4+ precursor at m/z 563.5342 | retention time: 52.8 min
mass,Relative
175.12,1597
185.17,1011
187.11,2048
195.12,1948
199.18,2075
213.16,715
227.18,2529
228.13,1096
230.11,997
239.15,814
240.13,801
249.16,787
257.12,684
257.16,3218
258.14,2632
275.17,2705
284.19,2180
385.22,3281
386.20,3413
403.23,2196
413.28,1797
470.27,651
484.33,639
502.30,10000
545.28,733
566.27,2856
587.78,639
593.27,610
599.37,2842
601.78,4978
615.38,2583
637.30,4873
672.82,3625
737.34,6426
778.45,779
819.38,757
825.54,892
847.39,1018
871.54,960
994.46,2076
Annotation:
y2: 275.17
y3: 403.23
y4: 502.30
y5: 615.38
y6: 778.45
b2: 257.16
b4: 470.27
b7: 847.39
b8: 994.46
b9^2: 566.27
b10^2: 601.78
b11^2: 637.30
b12^2: 672.82
b13^2: 737.34
y2-17: 258.14
y3-18: 385.22
y3-17: 386.20
b2-18: 239.15
b2-17: 240.13
b10-17^2: 593.27
int. LV-28: 185.17
int. LV: 213.16
int. VQ: 228.13
int. QQ: 257.12
Ranking:
* KQNVFDDFHAAAEYLVQQK | 99%
PTMs: none
Formula: C102H151N27O31
Calculated mass: 2250.1069 Da
Error: +0.3 ppm
Matched intensity: 73%
Cleavages seen: 13 of 18
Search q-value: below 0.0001
Protein match: prolyl oligopeptidase (pep, Q1DAS8)
Organism: Myxococcus xanthus

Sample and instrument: Sampled organism(s): Myxococcus xanthus DK 1622. Experimental condition: strain: DK1622 derivative. The peptides come from proteins digested with trypsin. Instrument | Q Exactive.